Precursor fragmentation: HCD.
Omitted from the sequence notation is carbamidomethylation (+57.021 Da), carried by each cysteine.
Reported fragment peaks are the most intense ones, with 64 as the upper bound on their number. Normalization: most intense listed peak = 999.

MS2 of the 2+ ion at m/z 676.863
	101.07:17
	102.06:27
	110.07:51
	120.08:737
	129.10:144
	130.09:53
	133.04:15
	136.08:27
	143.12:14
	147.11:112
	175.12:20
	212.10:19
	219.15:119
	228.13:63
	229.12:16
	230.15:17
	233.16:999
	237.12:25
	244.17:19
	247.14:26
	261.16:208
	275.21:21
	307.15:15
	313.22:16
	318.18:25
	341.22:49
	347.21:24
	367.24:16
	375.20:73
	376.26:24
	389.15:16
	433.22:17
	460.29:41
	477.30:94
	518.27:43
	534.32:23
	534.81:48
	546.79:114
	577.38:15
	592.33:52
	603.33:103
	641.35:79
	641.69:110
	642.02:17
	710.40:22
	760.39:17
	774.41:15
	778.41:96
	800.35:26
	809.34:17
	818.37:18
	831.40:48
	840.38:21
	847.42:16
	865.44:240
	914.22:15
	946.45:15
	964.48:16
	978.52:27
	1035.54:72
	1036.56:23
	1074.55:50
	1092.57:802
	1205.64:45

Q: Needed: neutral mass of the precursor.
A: 1351.711 Da = 2 × (m/z − 1.00728).

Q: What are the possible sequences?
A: FIGGLSWDTTKK
ID confidence: 99%

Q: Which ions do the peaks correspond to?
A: 233.16 (a2), 1092.57 (y10), 120.08 (imm F), 865.44 (y7), 261.16 (b2), 129.10 (y1-H2O), 546.79 (y10++), 147.11 (y1), 603.33 (y11++), 778.41 (y6), 477.30 (y4), 375.20 (b4), 1035.54 (y9), 228.13 (int IGG), 130.09 (y1-NH3), 592.33 (y5), 1074.55 (y10-H2O), 341.22 (int IGGL), 1205.64 (y11), 518.27 (y9++), 978.52 (y8), 318.18 (b3), 376.26 (y3), 347.21 (a4), 275.21 (y2), 760.39 (y6-H2O), 433.22 (y7++), 230.15 (int TK), 847.42 (y7-H2O), 389.15 (int SWD)

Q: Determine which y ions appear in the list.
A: y1, y2, y3, y4, y5, y6, y7, y8, y9, y10 and y11.